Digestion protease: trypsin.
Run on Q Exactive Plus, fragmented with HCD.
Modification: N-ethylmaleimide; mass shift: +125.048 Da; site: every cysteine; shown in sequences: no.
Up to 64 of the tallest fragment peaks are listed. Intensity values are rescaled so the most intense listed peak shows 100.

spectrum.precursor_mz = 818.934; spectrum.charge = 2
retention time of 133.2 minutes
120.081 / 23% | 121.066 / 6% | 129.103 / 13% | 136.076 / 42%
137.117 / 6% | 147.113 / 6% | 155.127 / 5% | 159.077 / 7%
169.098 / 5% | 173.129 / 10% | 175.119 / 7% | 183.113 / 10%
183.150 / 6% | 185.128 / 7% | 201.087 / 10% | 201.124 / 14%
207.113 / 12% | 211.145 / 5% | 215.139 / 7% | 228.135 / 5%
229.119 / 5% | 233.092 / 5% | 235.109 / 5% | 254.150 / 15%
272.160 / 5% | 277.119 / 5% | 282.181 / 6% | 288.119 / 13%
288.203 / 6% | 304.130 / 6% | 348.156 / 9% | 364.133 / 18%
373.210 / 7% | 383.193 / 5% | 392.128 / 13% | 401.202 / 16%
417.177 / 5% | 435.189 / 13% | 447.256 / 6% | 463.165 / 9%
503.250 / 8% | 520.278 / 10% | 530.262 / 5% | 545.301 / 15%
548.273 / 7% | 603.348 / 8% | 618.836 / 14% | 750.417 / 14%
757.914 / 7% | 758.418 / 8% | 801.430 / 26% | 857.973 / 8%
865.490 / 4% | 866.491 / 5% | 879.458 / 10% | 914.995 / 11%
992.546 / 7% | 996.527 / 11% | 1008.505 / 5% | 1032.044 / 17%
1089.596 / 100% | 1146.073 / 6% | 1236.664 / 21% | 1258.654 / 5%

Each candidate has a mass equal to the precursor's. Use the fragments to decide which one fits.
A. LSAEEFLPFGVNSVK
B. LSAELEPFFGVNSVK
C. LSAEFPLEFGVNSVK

C, sequence LSAEFPLEFGVNSVK.

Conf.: 99%
Marked peaks:
120.081	F immonium
129.103	y1-H2O
147.113	y1
159.077	int SA
173.129	a2
183.113	b2-H2O
183.150	int PL-CO
201.087	int AE
201.124	b2
211.145	int PL
254.150	b3-H2O
272.160	b3
277.119	int EF
288.119	int SAE
348.156	int AEF
373.210	a4
383.193	b4-H2O
401.202	b4
435.189	int SAEF
447.256	y4
520.278	a5
530.262	b5-H2O
545.301	y10²⁺
548.273	b5
603.348	y6
618.836	y11²⁺
750.417	y7
879.458	y8
992.546	y9
1089.596	y10
1236.664	y11